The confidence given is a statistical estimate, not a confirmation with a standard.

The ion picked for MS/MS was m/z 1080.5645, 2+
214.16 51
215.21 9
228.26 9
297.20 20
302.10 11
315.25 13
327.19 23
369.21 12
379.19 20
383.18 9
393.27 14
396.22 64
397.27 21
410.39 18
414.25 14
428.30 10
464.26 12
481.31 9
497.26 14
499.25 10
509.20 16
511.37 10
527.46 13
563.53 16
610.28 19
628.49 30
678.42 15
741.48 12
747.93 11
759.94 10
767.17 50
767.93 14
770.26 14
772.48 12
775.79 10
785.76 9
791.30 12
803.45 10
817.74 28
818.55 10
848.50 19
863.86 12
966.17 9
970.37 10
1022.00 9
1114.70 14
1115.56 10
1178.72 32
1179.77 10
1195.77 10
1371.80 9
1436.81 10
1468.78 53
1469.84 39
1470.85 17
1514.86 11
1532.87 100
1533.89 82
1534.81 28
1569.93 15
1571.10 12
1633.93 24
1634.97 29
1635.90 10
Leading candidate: VNLSITPGSISENGIDVAM(ox)VK
Chance of being right: 0.99
Calculated mass: 2159.1144 Da | Backbone bonds with an ion: 11 of 20 | Protein match: Na-Ca exchanger/integrin-beta4 (Ccel_2489, B8I652) | Protein positions: 437-457 | Taxon: Ruminiclostridium cellulolyticum | Stretches of unproven order: V1-N2, P7-I10, S11-N13, G14-I15, M19-K21
Matched peaks:
mz,ion
393.27,y3
464.26,y4
563.53,y5
678.42,y6
848.50,y8
1178.72,y11
1532.87,y15
767.17,y15++
1633.93,y16
817.74,y16++
214.16,b2
327.19,b3
414.25,b4
527.46,b5
628.49,b6
228.26,y2-H2O
1514.86,y15-H2O
396.22,b4-H2O
1569.93,a16
1179.77,y11 M+1
1533.89,y15 M+1
1634.97,y16 M+1

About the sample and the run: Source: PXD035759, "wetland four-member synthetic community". Sample details: organism: Ruminiclostridium cellulolyticum + Desulfovibrio vulgaris + Methanospirillum hungatei + Methanosaeta concilii; strain: H10 + Hildenborough + JF-1 + GP6; material: cells (quad-culture cell pellet); medium: modified VM medium with 10 g/L cellulose. The protease used was trypsin. Note that the data were acquired on LTQ Orbitrap Elite with HCD fragmentation. Fragment masses are of low resolution, good to about 0.5 m/z.